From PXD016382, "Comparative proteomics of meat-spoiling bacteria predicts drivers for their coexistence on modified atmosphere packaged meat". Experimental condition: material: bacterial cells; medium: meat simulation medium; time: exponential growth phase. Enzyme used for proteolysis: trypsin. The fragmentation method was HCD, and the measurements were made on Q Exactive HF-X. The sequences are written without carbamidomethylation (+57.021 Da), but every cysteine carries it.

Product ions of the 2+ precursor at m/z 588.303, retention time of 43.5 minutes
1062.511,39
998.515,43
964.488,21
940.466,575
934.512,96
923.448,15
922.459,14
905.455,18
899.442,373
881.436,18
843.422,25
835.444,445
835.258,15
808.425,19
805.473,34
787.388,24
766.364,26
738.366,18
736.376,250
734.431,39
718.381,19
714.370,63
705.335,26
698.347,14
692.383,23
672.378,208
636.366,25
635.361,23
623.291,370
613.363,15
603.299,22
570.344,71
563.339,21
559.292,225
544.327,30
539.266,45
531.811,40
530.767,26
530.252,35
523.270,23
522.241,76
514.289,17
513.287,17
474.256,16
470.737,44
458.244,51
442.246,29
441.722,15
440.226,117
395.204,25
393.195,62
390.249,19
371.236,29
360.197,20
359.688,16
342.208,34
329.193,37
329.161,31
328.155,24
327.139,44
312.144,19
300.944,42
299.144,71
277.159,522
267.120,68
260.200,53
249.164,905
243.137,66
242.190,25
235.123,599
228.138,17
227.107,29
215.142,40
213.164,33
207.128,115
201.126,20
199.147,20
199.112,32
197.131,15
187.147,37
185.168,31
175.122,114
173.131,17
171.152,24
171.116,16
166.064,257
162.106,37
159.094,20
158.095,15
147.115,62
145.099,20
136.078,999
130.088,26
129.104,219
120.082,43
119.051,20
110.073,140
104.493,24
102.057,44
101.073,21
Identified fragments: 102.057: immonium E, 136.078: immonium Y, 158.095: y_1-NH3, 175.122: y_1, 187.147: int(LT-CO), 197.131: int(LT-H2O), 215.142: int(LT), 249.164: a_2, 277.159: b_2, 299.144: int(YY-CO), 327.139: int(YY), 359.688: y_6-H2O^2, 393.195: y_3, 440.226: b_3, 458.244: y_4-CH4SO, 522.241: y_4, 559.292: y_5-CH4SO, 623.291: y_5, 672.378: y_6-CH4SO, 736.376: y_6, 835.444: y_7-CH4SO, 881.436: y_7-H2O, 899.442: y_7, 998.515: y_8-CH4SO, 1062.511: y_8
Candidates:
- LYYLTEAM[Oxidation]R (almost certain, 99%)
Modified residues: oxidation on M8 | Formula: C53H82N12O16S | Monoisotopic mass: 1174.5692 Da | Bonds covered: 7 of 8 | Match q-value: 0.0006 | Precursor neutral mass: 1174.591 Da | Order not shown by the fragments: A7-M8
Looks chimeric with: IKELEAFVAR, 2+, precursor 588.35. Ions: 242.190: b_2, 371.236: b_3, 563.339: y_5, 613.363: b_5, 692.383: y_6, 805.473: y_7, 934.512: y_8